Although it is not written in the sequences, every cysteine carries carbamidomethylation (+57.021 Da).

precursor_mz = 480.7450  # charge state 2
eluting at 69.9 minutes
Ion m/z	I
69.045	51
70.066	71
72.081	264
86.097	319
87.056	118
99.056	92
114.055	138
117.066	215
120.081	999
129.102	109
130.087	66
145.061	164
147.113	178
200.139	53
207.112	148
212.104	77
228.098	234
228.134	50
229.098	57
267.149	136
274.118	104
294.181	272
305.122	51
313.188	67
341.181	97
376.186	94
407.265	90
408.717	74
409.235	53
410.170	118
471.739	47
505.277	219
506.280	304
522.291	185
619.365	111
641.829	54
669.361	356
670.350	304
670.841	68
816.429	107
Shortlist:
- GSFFDIFK 99%
Calculated monoisotopic mass: 959.4753 Da | Intensity explained: 55% | Backbone bonds with an ion: 6 of 7 | Protein match: Major facilitator superfamily (MFS) profile domain-containing protein (PSYICH_LOCUS12612, A0A9P0GIY1) | Location: 240-247 | Measured neutral mass: 959.475 Da | Order not shown by the fragments: G1-S2
Assignments: y1 147.113, y2 294.181, y3 407.265, y4 522.291, y5 669.361, y6 816.429, y6^2 408.717, b2 145.061, y1-H2O 129.102, y1-NH3 130.087, b3-H2O 274.118, a2 117.066, precursor-H2O^2 471.739, internal-FDI 376.186, internal-FFD 410.170, immonium L/I 86.097, immonium F 120.081

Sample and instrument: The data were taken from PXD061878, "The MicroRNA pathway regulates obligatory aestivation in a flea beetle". organism=Psylliodes chrysocephalus. The sample: material: whole body, adult females (pool of 4). Peptides were produced with trypsin as the protease. Precursors were fragmented using HCD; instrument: Q Exactive.